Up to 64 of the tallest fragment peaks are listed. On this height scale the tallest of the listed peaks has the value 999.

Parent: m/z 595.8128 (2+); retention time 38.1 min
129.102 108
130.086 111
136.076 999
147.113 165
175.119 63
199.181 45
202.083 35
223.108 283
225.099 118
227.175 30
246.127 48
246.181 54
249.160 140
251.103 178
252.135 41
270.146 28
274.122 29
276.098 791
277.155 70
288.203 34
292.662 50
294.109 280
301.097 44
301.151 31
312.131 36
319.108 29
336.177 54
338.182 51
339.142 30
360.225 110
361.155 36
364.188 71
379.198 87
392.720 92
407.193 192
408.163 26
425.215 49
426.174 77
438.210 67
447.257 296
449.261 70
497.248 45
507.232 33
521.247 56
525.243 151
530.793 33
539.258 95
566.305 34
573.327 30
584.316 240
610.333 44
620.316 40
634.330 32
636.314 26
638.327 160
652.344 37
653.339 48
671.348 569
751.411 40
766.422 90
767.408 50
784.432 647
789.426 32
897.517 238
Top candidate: [Carbamyl]-SYILSHSNVK - 99%
Bonds covered: 9 of 9; Taxon: Homo sapiens; Order taken from the database: none
Fragment assignments: 136.076 (immonium Y), 276.098 (b2-H2O), 784.432 (y7), 671.348 (y6), 447.257 (y4), 294.109 (b2), 584.316 (y5), 897.517 (y8), 407.193 (b3), 147.113 (y1), 249.160 (YI-CO internal), 225.099 (SH internal), 130.086 (y1-NH3), 360.225 (y3), 129.102 (y1-H2O), 392.720 (y7++), 766.422 (y7-H2O), 379.198 (a3), 426.174 (SHSN internal), 449.261 (y8++), 277.155 (YI internal), 438.210 (HSNV internal), 336.177 (y6++), 246.181 (y2), 338.182 (LSH internal), 292.662 (y5++), 767.408 (y7-NH3), 425.215 (LSHS internal), 653.339 (y6-H2O), 199.181 (IL-CO internal), 312.131 (SHS internal), 202.083 (SN internal), 566.305 (y5-H2O), 530.793 (y9++), 301.151 (SNV internal), 339.142 (HSN internal), 227.175 (IL internal)

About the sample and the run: This sample is of Homo sapiens origin. The sample: clinical group: histologically normal; time: adult; material: CD4+ T cells; extract: basic reversed-phase peptide fractionation; method: basic reversed-phase fractionation, LTQ Orbitrap Elite; fraction: 05. Ion dissociation was performed by HCD.